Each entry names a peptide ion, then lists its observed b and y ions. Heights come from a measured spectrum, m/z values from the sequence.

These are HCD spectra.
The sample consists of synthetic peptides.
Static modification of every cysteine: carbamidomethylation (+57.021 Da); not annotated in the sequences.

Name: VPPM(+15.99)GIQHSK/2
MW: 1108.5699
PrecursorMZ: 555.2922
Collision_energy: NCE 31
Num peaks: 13
147.113 1 y1+
197.128 14 b2+
234.145 3 y2+
371.204 2 y3+
408.705 1 y7++
457.232 18 y8++
482.239 1 b9++
505.758 100 y9++
669.368 3 y6+
816.403 1 y7+
876.440 1 b8+
913.456 39 y8+
1010.509 1 y9+

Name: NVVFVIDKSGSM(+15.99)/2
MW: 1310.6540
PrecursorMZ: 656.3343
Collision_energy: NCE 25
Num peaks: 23
166.053 12 y1+
214.119 78 b2+
253.085 4 y2+
310.107 3 y3+
313.187 75 b3+
397.139 5 y4+
426.710 2 y8++
460.255 32 b4+
500.244 3 y9++
525.234 9 y5+
549.779 7 y10++
559.324 19 b5+
640.261 35 y6+
672.408 5 b6+
753.345 71 y7+
787.435 1 b7+
852.413 56 y8+
915.530 1 b8+
999.482 100 y9+
1002.562 2 b9+
1059.583 2 b10+
1098.550 50 y10+
1146.615 3 b11+

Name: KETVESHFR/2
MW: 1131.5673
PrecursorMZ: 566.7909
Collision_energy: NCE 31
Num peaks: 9
175.119 24 y1+
258.145 6 b2+
322.187 6 y2+
438.222 7 y7++
546.278 20 y4+
675.321 30 y5+
774.389 20 y6+
875.437 100 y7+
1004.480 63 y8+

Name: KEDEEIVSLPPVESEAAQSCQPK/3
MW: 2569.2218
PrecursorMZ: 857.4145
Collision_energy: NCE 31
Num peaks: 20
147.113 4 y1+
244.166 21 y2+
258.145 4 b2+
532.255 6 y4+
619.287 17 y5+
631.257 6 b5+
715.833 4 y13++
744.341 12 b6+
747.345 15 y6+
764.359 100 y14++
818.383 22 y7+
843.409 13 b7+
889.420 22 y8+
930.441 14 b8+
1018.462 12 y9+
1043.526 48 b9+
1105.494 16 y10+
1234.537 8 y11+
1430.658 11 y13+
1527.711 6 y14+

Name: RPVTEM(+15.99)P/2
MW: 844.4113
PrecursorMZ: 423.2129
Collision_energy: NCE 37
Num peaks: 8
116.071 70 y1+
254.161 14 b2+
263.106 3 y2+
292.164 1 b5++
353.230 18 b3+
454.277 15 b4+
583.320 100 b5+
730.355 5 b6+

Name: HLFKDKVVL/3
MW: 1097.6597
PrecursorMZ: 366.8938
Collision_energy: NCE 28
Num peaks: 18
132.102 97 y1+
231.170 9 y2+
251.150 100 b2+
263.660 3 b4++
321.174 6 b5++
351.231 1 y6++
385.221 40 b6++
398.219 21 b3+
424.766 2 y7++
434.756 81 b7++
458.334 3 y4+
484.290 60 b8++
526.314 4 b4+
573.361 10 y5+
641.341 6 b5+
701.456 2 y6+
769.436 9 b6+
868.504 6 b7+

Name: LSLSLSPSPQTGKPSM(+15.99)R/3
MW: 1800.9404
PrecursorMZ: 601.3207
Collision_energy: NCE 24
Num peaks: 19
175.119 1 y1+
201.123 15 b2+
314.207 2 b3+
401.239 9 b4+
506.239 4 y4+
509.261 12 y9++
514.324 3 b5+
552.777 4 y10++
601.303 100 y11++
644.819 90 y12++
691.356 1 y6+
701.361 36 y13++
744.877 67 y14++
792.403 2 y7+
801.419 27 y15++
844.935 14 y16++
1017.515 1 y9+
1104.547 1 y10+
1201.599 1 y11+

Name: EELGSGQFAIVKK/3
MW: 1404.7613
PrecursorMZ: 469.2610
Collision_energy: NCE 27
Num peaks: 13
147.113 18 y1+
259.092 7 b2+
275.208 10 y2+
372.177 3 b3+
374.276 8 y3+
445.777 14 y8++
487.360 6 y4+
489.293 22 y9++
517.803 100 y10++
558.397 14 y5+
574.345 40 y11++
705.466 15 y6+
890.546 3 y8+

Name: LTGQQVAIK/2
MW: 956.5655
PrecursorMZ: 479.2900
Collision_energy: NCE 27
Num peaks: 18
147.113 14 y1+
215.139 38 b2+
260.197 6 y2+
272.160 1 b3+
331.234 12 y3+
343.713 2 y6++
372.224 3 y7++
400.219 1 b4+
422.748 19 y8++
430.302 6 y4+
528.278 1 b5+
558.361 11 y5+
627.346 1 b6+
686.420 6 y6+
698.383 4 b7+
743.441 100 y7+
811.467 2 b8+
844.489 39 y8+